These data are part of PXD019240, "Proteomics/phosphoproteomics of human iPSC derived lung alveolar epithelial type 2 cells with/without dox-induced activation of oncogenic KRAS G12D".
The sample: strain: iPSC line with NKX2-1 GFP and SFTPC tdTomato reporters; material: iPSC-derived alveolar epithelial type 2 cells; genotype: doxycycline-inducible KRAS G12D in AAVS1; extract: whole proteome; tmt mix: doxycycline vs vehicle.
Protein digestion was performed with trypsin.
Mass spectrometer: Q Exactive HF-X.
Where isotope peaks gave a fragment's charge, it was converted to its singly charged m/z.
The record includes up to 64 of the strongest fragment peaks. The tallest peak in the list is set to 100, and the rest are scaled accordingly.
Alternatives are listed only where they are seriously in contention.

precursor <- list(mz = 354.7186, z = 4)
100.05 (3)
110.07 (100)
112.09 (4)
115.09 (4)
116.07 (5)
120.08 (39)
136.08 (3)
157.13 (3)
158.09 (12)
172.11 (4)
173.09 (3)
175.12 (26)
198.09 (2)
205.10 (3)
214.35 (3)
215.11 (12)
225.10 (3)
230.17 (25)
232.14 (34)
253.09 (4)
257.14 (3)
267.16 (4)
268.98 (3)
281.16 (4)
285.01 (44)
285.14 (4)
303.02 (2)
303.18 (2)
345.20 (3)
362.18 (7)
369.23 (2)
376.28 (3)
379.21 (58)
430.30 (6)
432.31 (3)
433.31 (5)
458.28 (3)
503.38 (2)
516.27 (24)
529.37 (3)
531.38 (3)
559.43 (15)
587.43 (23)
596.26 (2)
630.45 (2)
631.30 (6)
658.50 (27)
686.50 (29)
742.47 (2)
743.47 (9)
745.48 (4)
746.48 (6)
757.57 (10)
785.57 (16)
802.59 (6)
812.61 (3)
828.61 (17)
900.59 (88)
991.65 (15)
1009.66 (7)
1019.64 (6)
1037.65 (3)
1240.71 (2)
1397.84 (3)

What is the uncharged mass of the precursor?
1414.845 Da, calculated as (m/z − 1.00728) × 4.

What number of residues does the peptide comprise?
8 residues in total.

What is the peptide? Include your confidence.
#1 (tmt)-K(tmt)VVDHFGR, 0.99

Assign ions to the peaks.
110.07 -> imm(H), 112.09 -> imm(R-NH3), 120.08 -> imm(F), 158.09 -> y1-NH3, 175.12 -> y1, 205.10 -> internal FG, 215.11 -> y2-NH3, 225.10 -> internal DH-CO, 230.17 -> intact tag, 232.14 -> y2, 253.09 -> internal DH, 257.14 -> internal HF-CO, 285.14 -> internal HF, 362.18 -> y3-NH3, 379.21 -> y3, 516.27 -> y4, 559.43 -> a1, 587.43 -> b1, 631.30 -> y5, 658.50 -> a2, 686.50 -> b2, 757.57 -> a3, 785.57 -> b3, 900.59 -> b4, 1009.66 -> a5, 1019.64 -> b5-H2O, 1037.65 -> b5

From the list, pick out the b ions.
b1, b2, b3, b4 and b5.